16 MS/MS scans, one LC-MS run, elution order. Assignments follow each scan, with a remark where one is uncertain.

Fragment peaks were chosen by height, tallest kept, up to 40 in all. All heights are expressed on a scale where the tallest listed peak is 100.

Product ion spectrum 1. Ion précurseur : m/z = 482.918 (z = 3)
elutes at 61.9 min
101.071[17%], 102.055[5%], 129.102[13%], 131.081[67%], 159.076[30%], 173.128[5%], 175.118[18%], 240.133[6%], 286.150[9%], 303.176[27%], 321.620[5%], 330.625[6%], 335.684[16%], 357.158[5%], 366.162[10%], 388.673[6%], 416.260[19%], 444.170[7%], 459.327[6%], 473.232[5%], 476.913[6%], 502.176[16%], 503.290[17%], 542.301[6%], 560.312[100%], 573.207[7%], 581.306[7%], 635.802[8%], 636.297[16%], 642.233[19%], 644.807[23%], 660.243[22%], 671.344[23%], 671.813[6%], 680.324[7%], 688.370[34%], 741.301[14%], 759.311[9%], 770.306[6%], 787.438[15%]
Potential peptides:
- EGVSK[Carbamidomethyl]DDAEALKK, 15%
- EGVSKDDAE[Carbamidomethyl]ALKK, 10%
- anything else, 75%
Neutral mass: 1445.732 Da
Annotated peaks under the best match: a1 = 102.06; y1-H2O = 129.10; a2 = 159.08; y4 = 459.33; precursor-H2O+++ = 476.91; y10++ = 581.31

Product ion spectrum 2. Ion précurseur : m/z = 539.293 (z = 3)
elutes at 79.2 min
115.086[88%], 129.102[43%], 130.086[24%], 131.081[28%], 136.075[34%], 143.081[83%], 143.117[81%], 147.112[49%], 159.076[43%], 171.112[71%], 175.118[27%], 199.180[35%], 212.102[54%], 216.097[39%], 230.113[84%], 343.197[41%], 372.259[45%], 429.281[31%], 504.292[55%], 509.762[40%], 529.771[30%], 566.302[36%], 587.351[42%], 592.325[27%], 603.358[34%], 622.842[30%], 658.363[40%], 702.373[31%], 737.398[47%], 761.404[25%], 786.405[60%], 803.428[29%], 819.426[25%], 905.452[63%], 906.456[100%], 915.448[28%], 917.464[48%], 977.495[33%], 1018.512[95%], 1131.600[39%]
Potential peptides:
- AASAALITNTN[Deamidated]SQPKK, 98%
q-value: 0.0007 | Neutral mass: 1614.857 Da | Order taken from the database: S12-Q13, P14-K15
Annotated peaks: a2 = 115.09; y1-H2O = 129.10; y1-NH3 = 130.09; internal AS-CO = 131.08; b2 = 143.08; y1 = 147.11; internal AS = 159.08; b3-H2O = 212.10; internal TN = 216.10; b3 = 230.11; internal SAAL = 343.20; y3 = 372.26; y9++ = 509.76; y10++ = 566.30; y5 = 587.35; y11++ = 622.84; y12++ = 658.36; y6 = 702.37; y14++ = 737.40; y7-NH3 = 786.41; y7 = 803.43; y8 = 917.46; y9 = 1018.51; y10 = 1131.60

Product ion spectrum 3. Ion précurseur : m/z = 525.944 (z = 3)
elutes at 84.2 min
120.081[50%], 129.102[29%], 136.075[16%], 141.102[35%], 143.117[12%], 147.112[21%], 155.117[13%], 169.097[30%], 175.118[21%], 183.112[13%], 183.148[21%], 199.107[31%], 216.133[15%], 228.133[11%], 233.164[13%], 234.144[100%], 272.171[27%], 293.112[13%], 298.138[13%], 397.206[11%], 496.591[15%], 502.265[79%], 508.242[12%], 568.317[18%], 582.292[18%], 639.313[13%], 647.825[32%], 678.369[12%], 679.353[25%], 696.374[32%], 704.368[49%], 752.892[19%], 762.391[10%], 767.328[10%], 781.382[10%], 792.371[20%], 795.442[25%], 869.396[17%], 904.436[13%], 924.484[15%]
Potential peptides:
- APLNQQEVQNH[Carbamidomethyl]IK, 70%
- anything else, 30%
Neutral mass: 1574.810 Da
Annotated peaks: y1-H2O = 129.10; a2 = 141.10; y1 = 147.11; b2 = 169.10; y12+++ = 502.27; y4 = 568.32; y9-NH3++ = 582.29; y10-NH3++ = 639.31; y10++ = 647.83; y5-NH3 = 679.35; y5 = 696.37; y11++ = 704.37; y12++ = 752.89; b7 = 781.38; y6 = 795.44; y7 = 924.48

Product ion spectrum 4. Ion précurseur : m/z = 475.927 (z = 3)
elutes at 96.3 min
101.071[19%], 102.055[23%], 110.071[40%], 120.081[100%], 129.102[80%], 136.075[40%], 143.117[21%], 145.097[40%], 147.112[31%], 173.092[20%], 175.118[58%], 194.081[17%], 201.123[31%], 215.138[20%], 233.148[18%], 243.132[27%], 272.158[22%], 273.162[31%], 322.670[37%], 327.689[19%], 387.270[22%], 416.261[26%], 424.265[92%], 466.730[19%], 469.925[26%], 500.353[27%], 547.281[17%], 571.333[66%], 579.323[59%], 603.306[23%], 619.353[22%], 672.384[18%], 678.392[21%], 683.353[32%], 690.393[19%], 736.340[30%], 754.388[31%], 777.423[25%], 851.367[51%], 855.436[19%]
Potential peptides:
- RVPAFTAGK[Carbamidomethyl]M[Oxidation]FK, 40%
- anything else, 60%
Neutral mass: 1424.759 Da
Annotated peaks: b2-NH3++ = 120.08; y1-H2O = 129.10; y1 = 147.11; b6-H2O++ = 327.69; b4 = 424.27; precursor-H2O+++ = 469.93; b5 = 571.33; y5-CH4SO = 619.35; b6 = 672.38; y5 = 683.35; y6-CH4SO = 690.39; y6 = 754.39; y7 = 855.44

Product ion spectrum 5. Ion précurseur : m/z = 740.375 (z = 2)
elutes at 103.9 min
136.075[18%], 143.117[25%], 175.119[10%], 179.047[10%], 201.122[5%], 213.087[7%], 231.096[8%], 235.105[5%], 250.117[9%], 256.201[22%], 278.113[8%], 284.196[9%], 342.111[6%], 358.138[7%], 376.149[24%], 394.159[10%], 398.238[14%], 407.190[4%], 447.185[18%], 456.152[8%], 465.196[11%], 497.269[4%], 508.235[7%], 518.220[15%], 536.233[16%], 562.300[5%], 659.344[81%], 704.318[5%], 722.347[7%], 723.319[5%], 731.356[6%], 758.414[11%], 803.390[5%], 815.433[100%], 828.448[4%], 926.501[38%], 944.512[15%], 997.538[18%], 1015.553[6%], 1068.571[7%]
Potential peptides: no confident match
Neutral mass: 1478.735 Da

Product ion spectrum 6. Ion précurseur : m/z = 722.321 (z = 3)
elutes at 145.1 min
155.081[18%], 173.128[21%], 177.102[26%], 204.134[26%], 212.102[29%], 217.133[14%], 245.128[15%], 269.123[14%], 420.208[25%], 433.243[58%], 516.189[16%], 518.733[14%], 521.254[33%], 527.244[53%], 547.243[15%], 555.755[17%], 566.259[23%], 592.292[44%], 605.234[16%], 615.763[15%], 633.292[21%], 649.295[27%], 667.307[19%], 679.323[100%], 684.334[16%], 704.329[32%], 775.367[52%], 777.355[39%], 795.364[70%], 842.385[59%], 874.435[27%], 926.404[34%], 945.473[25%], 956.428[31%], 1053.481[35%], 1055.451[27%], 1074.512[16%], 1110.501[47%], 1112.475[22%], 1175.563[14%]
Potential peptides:
- [Carbamidomethyl]-FPYTTQMEGPNYSATSEGK, 40%
- anything else, 60%
Neutral mass: 2163.941 Da
Annotated peaks: internal GP = 155.08; a1 = 177.10; y2 = 204.13; internal PN = 212.10; internal GPN = 269.12; y4 = 420.21; y10-NH3++ = 518.73; y5 = 521.25; y10++ = 527.24; y11-NH3++ = 547.24; y11++ = 555.76; b4 = 566.26; y6 = 592.29; b5-H2O = 649.30; b5 = 667.31; y7 = 679.32; b6-H2O = 777.36; b6 = 795.36; y8 = 842.39; b7 = 926.40; y9 = 956.43; y10 = 1053.48; b8 = 1055.45; y11 = 1110.50; b9 = 1112.48

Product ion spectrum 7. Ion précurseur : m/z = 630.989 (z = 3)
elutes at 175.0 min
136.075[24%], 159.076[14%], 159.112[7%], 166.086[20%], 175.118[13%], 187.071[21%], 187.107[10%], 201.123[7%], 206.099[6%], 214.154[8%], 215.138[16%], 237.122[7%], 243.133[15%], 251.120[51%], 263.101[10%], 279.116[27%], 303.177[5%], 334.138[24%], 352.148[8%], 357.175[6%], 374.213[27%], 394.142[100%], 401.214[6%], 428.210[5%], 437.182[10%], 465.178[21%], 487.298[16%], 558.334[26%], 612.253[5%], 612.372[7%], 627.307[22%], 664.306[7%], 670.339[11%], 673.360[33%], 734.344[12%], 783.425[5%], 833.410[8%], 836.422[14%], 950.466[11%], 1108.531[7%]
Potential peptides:
- LEAAEK[Formyl]LSANYDAIAQR, 90%
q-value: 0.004 | Neutral mass: 1889.945 Da | Order taken from the database: L1-E2, A3-K6, S8-A9
Annotated peaks: immonium Y = 136.08; y1 = 175.12; a2 = 215.14; b2 = 243.13; y2 = 303.18; internal AEK[Formyl] = 357.18; y3 = 374.21; internal AAEK[Formyl] = 428.21; y4 = 487.30; y5 = 558.33; b6 = 670.34; y6 = 673.36; b7 = 783.43; y7 = 836.42; y8 = 950.47; y10 = 1108.53

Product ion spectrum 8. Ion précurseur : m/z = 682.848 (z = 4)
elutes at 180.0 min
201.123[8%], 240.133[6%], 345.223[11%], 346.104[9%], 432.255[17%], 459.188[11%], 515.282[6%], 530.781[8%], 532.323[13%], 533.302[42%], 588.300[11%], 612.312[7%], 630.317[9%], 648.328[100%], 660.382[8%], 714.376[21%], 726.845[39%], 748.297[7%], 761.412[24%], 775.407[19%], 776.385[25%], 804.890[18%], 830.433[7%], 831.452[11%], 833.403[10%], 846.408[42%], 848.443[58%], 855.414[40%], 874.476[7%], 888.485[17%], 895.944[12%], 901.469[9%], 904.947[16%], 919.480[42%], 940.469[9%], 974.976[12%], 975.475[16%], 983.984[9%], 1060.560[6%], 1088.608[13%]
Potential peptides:
- IKRPESYWYNDVGTVASIDTSGIR selected as M+1, 99%
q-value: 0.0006 | Neutral mass: 2727.363 Da (M+1 peak) | Order taken from the database: I1-Y7, N10-D11, G22-R24
Annotated peaks: internal TV = 201.12; y3 = 345.22; y4 = 432.26; b8++ = 530.78; y5 = 533.30; b9++ = 612.31; y6-H2O = 630.32; y6 = 648.33; b11++ = 726.85; y7 = 761.41; b12++ = 776.39; b13++ = 804.89; y8-H2O = 830.43; b14-H2O++ = 846.41; y8 = 848.44; b14++ = 855.41; b7 = 874.48; b15-H2O++ = 895.94; y9-H2O = 901.47; b15++ = 904.95; y9 = 919.48; b16++ = 940.47; b17-H2O++ = 974.98; b17-NH3++ = 975.48; b17++ = 983.98; b8 = 1060.56

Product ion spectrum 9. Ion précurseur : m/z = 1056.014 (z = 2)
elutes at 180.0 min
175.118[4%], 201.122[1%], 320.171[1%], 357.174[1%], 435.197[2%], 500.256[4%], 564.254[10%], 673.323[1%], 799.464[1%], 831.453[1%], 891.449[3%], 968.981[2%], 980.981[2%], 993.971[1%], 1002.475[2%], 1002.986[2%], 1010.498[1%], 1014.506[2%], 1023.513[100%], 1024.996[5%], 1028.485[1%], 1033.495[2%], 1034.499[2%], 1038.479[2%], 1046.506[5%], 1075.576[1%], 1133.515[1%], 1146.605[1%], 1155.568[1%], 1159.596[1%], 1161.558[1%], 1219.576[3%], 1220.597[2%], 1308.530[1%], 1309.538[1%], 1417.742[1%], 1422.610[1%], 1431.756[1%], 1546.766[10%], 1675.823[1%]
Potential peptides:
- YRDILTEAGAEVLDNQM[Oxidation]R selected as M+1, 90%
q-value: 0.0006 | Neutral mass: 2110.013 Da (M+1 peak) | Order taken from the database: Y1-R2, I4-E7, A8-D14, N15-M17
Annotated peaks: y1 = 175.12; b2 = 320.17; internal GAEV = 357.17; b3 = 435.20; y4-CH4SO = 500.26; y4 = 564.25; b7 = 891.45; precursor-CH4SO++ = 1023.51; precursor-H2O++ = 1046.51; y11-CH4SO = 1155.57; b14 = 1546.77; y15 = 1675.82

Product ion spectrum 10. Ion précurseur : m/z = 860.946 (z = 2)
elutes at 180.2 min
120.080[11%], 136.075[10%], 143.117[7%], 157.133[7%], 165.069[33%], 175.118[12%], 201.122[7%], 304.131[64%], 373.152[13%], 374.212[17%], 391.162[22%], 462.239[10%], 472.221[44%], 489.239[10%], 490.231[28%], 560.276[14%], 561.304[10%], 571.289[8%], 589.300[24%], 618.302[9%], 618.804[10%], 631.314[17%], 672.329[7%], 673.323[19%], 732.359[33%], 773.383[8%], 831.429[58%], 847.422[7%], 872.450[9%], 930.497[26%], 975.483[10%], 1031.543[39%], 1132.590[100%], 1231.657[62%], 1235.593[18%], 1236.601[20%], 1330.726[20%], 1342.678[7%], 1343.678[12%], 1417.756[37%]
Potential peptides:
- M[Oxidation]K[Formyl]SVVTTVVTAADAAGR, 85%
- anything else, 15%
Neutral mass: 1719.877 Da | Order taken from the database: M1-K2, A14-G16
Annotated peaks: y1 = 175.12; internal VT = 201.12; b2 = 304.13; b3-H2O = 373.15; y4 = 374.21; b3 = 391.16; a4 = 462.24; b4-H2O = 472.22; y5 = 489.24; b4 = 490.23; y6 = 560.28; a5 = 561.30; b5-H2O = 571.29; b5 = 589.30; y7 = 631.31; b6-H2O = 672.33; b6-NH3 = 673.32; y8 = 732.36; b7-H2O = 773.38; y9 = 831.43; b8-H2O = 872.45; y10 = 930.50; y11 = 1031.54; y12 = 1132.59; y13 = 1231.66; y14 = 1330.73; y15 = 1417.76

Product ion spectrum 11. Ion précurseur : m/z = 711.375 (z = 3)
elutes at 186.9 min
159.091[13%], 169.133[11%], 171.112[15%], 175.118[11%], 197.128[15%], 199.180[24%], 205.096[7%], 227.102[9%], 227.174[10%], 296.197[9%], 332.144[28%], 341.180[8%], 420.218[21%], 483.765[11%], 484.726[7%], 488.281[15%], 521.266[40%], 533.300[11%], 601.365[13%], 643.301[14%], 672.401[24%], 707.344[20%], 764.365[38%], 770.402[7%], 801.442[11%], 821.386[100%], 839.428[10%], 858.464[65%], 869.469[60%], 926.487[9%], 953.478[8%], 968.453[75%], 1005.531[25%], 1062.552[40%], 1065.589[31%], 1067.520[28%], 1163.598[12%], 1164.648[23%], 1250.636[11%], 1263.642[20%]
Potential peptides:
- LIDQDK[Carbamidomethyl]VPVVFGGWTSASR, 50%
- LID[Carbamidomethyl]QDKVPVVFGGWTSASR, 10%
- LIDQD[Carbamidomethyl]KVPVVFGGWTSASR, 10%
- anything else, 30%
Neutral mass: 2131.103 Da
Annotated peaks under the best match: immonium W = 159.09; internal VP-CO = 169.13; y1 = 175.12; internal VP = 197.13; a2 = 199.18; internal FG = 205.10; b2 = 227.17; internal VPV = 296.20; y4 = 420.22; b8++ = 483.77; y9++ = 484.73; y5 = 521.27; b9++ = 533.30; y6 = 707.34; y7 = 764.37; b6 = 770.40; y8 = 821.39; b7 = 869.47; y17++ = 953.48; y9 = 968.45; b9 = 1065.59; y10 = 1067.52; b10 = 1164.65; y12 = 1263.64

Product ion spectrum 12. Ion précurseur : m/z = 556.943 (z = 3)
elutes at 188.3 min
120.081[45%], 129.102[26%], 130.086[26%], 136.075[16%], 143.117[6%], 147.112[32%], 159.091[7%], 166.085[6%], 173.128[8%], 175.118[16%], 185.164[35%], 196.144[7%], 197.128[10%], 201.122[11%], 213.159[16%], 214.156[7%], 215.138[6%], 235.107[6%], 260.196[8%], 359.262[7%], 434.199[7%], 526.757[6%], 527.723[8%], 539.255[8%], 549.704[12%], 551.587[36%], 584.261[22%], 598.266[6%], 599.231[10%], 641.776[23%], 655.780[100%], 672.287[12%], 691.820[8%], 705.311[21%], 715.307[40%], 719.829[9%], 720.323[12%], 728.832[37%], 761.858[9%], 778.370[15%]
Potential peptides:
- IVLGGPYENVDDVLK plus a calcium ion in place of two protons (+37.947 Da), site not determined, 40%
- anything else, 60%
Neutral mass: 1667.807 Da
Annotated peaks: y1-H2O = 129.10; y1-NH3 = 130.09; immonium Y = 136.08; y1 = 147.11; a2 = 185.16; b2 = 213.16; y2 = 260.20; y3 = 359.26; y12++ = 672.29; y13-H2O++ = 719.83; y13-NH3++ = 720.32; y13++ = 728.83; y14++ = 778.37

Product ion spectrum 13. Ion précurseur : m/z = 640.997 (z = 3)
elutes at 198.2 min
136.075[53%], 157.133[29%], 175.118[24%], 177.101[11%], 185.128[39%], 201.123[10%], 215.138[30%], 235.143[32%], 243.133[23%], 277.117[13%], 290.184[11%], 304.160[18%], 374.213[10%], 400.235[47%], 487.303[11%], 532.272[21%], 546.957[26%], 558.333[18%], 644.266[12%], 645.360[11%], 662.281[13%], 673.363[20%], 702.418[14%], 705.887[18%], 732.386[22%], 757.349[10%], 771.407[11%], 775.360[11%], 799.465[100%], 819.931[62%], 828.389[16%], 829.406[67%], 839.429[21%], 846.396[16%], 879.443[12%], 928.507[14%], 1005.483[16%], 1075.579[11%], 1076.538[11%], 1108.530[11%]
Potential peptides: no peptide assigned
Neutral mass: 1919.969 Da

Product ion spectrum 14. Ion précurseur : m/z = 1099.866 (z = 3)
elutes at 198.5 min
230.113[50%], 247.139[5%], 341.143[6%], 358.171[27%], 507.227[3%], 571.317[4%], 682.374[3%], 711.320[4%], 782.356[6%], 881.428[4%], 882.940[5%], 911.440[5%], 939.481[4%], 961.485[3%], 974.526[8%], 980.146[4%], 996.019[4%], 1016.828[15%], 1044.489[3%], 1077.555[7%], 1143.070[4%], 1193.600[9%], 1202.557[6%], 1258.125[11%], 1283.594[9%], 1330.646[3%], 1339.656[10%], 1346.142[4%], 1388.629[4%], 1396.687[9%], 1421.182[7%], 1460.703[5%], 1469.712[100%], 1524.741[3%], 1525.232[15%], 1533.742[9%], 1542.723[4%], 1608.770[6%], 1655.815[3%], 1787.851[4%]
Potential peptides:
- TQQPYYETMYILRPDIPEEEVESHVTK selected as M+2, 99%
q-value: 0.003 | Neutral mass: 3296.576 Da (M+2 peak) | Order taken from the database: T1-Q2, P14-D15, P17-E22, S23-K27
Annotated peaks: b2 = 230.11; b3-NH3 = 341.14; b3 = 358.17; y5 = 571.32; y15++ = 882.94; y8-NH3 = 911.44; y16++ = 939.48; y24+++ = 980.15; y17++ = 996.02; y18++ = 1077.56; y19++ = 1143.07; y20++ = 1193.60; y21++ = 1258.13; y11 = 1283.59; y22-H2O++ = 1330.65; y22++ = 1339.66; y12 = 1396.69; y23++ = 1421.18; y24-H2O++ = 1460.70; y24++ = 1469.71; y25-NH3++ = 1525.23; y25++ = 1533.74; y14 = 1608.77

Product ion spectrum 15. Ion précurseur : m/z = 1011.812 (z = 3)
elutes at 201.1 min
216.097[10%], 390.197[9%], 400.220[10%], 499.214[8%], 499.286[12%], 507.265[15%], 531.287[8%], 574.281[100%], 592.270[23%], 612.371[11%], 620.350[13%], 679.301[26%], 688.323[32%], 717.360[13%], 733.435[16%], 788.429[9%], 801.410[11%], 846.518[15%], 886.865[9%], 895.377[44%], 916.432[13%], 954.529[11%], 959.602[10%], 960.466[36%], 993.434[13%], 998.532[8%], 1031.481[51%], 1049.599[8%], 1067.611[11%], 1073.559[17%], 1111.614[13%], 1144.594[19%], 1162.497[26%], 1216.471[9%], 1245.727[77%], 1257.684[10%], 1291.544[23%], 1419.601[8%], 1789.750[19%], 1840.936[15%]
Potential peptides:
- GLTQVLSTATLGTPSDAQEMDDLNPSNEK selected as M+1, 90%
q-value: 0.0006 | Neutral mass: 3032.414 Da (M+1 peak) | Order taken from the database: G1-Q4, S7-T13, P14-A17, M20-D21, P25-S26, N27-K29
Annotated peaks: y3 = 390.20; b4 = 400.22; internal PSDAQ = 499.21; b5 = 499.29; y5 = 574.28; b6 = 612.37; y6 = 688.32; y7 = 801.41; y16-NH3++ = 886.87; y16++ = 895.38; y8 = 916.43; b10-H2O = 954.53; b11-H2O = 1067.61; y10 = 1162.50; y11 = 1291.54; y12 = 1419.60; y16 = 1789.75

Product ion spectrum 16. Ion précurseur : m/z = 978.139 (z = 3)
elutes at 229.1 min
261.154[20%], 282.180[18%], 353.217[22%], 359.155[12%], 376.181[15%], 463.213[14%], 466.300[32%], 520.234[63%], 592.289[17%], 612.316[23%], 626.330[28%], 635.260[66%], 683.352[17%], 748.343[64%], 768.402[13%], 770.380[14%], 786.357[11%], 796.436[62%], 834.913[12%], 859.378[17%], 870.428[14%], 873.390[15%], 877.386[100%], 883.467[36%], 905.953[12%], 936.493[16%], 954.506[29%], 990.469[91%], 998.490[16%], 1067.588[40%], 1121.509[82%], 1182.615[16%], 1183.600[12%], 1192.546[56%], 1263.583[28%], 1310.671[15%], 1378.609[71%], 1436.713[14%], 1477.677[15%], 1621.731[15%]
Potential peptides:
- IAPALC[Carbamidomethyl]GLSALDQGSVDAAMLELDGSDNK selected as M+1, 99%
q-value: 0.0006 | Neutral mass: 2931.395 Da (M+1 peak) | Order taken from the database: I1-P3, G14-S15, N28-K29
Annotated peaks: y2 = 261.15; b3 = 282.18; b4 = 353.22; y3-NH3 = 359.16; y3 = 376.18; y4 = 463.21; b5 = 466.30; y5 = 520.23; internal PALC[Carbamidomethyl]GL = 612.32; b6 = 626.33; y6 = 635.26; b7 = 683.35; y7 = 748.34; b8 = 796.44; y8-H2O = 859.38; y8 = 877.39; b9 = 883.47; b10-H2O = 936.49; b10 = 954.51; y9 = 990.47; b11 = 1067.59; y10 = 1121.51; b12 = 1182.62; y11 = 1192.55; y12 = 1263.58; b13 = 1310.67; y13 = 1378.61; b15-H2O = 1436.71; y14 = 1477.68; y16 = 1621.73

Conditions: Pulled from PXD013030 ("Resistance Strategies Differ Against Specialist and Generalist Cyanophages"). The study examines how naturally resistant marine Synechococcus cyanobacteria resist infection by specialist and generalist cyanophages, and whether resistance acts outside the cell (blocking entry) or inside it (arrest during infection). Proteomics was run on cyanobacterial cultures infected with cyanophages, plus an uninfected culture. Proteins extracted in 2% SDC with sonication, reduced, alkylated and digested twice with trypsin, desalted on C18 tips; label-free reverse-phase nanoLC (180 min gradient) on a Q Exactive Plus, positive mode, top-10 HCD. The sample: organism: Synechococcus; treatment: cyanophage infection. Digested with trypsin. Note that fragmentation was by HCD.